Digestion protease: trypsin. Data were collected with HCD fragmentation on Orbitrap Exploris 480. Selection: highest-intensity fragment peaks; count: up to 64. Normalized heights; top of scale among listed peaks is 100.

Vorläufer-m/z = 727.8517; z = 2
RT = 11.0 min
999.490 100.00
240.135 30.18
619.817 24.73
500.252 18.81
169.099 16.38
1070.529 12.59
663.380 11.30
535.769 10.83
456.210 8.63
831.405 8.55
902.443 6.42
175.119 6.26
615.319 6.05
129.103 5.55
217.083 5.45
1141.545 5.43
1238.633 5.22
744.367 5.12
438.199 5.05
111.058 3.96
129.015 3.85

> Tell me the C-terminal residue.
Arginine, R.

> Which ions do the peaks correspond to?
{"y1": 175.119, "y6": 615.319, "y7": 744.367, "y8": 831.405, "y9": 902.443, "y10": 999.490, "y10(2+)": 500.252, "y11": 1070.529, "y11(2+)": 535.769, "y12": 1141.545, "y13": 1238.633, "y13(2+)": 619.817, "b2": 217.083, "b5": 456.210, "b5-H2O": 438.199, "internal-PA": 169.099, "internal-PAA": 240.135}

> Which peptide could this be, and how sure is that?
- SEPAAPASESGQAPR [0.99]

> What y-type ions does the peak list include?
y1, y6, y7, y8, y9, y10, y11, y12 and y13.

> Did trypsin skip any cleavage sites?
No site was missed.

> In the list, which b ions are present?
b2 and b5.